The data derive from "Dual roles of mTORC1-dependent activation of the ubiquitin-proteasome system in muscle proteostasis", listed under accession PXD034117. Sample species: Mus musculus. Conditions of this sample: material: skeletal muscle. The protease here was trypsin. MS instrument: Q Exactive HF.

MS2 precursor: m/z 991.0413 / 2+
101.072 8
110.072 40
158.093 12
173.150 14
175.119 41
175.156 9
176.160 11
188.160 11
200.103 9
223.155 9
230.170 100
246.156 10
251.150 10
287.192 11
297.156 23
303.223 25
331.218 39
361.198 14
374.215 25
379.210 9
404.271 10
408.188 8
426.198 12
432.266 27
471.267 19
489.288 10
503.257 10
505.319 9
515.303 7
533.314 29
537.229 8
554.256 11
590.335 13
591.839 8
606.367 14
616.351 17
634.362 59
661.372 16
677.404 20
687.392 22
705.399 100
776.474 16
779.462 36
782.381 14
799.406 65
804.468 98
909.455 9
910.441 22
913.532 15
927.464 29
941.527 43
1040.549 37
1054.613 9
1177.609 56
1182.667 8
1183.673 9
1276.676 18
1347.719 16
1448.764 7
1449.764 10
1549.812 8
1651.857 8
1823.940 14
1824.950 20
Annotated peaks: 175.119 -> y1+ +R; 246.156 -> y2+ +A; 374.215 -> y3+ +Q; 503.257 -> y4+ +E; 799.406 -> y7+ +PAQ; 927.464 -> y8+ +Q; 1040.549 -> y9+ +I; 1177.609 -> y10+ +H; 1276.676 -> y11+ +V; 1347.719 -> y12+ +A; 1448.764 -> y13+ +T; 1549.812 -> y14+ +T; 331.218 -> b1+ +[TMT6plex]-T; 432.266 -> b2+ +T; 533.314 -> b3+ +T; 634.362 -> b4+ +T; 705.399 -> b5+ +A; 804.468 -> b6+ +V; 941.527 -> b7+ +H; 1054.613 -> b8+ +I; 1182.667 -> b9+ +Q; 591.839 -> b9++; 158.093 -> y1-NH3+; 782.381 -> y7-NH3+; 909.455 -> y8-H2O+; 910.441 -> y8-NH3+; 515.303 -> b3-H2O+; 616.351 -> b4-H2O+; 687.392 -> b5-H2O+; 303.223 -> a1+; 404.271 -> a2+; 505.319 -> a3+; 606.367 -> a4+; 677.404 -> a5+; 776.474 -> a6+; 913.532 -> a7+; 200.103 -> int. AQ; 223.155 -> int. HI-CO; 251.150 -> int. HI; 297.156 -> int. QPA; 379.210 -> int. HIQ; 426.198 -> int. PAQE; 554.256 -> int. PAQEQ; 101.072 -> imm(Q); 110.072 -> imm(H); 230.170 -> intact tag; 1183.673 -> b9+ isotope; 1449.764 -> y13+ isotope
Match: [TMT6plex]-TTTTAVHIQPAQEQAR
Conf.: confident
Modifications: a TMT 6/10/11-plex tag on the N-terminus
Calculated monoisotopic mass: 1980.0591 Da
Error: +4.5 ppm
Share of listed intensity explained: 85%
Source protein: Titin (Ttn, A2ASS6)
Position in protein: 452-467
Organism: Mus musculus